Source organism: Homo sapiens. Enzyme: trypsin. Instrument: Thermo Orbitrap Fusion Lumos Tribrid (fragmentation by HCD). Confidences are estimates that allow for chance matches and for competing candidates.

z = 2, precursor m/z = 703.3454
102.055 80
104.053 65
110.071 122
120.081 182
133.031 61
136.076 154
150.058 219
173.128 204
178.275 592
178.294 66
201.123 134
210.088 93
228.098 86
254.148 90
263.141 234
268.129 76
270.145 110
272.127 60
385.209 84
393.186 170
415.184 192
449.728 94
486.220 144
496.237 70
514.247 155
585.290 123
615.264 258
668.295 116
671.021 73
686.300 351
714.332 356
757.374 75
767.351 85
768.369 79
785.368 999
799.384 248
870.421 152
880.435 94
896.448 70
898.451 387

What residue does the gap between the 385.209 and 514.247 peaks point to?
Spacing 129.038 -> glutamate (E), residue mass 129.043.

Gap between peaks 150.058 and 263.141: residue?
The gap comes to 113.083. The residue that fits is leucine or isoleucine (L/I), residue mass 113.084.

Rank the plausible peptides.
VPSTEAEALASSLM
ID confidence: very high, 99%

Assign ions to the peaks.
150.058 y1 | 263.141 y2 | 385.209 b4 | 514.247 b5 | 585.290 b6 | 714.332 b7 | 785.368 b8 | 898.451 b9 | 496.237 b5-18 | 767.351 b8-18 | 880.435 b9-18 | 757.374 a8 | 173.128 int SL-28 | 201.123 int SL | 415.184 int PSTE | 486.220 int PSTEA | 615.264 int PSTEAE | 102.055 imm E | 104.053 imm M

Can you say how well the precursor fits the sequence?
The error is -3.1 ppm relative to the theoretical m/z of 703.3476.

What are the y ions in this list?
y1 and y2.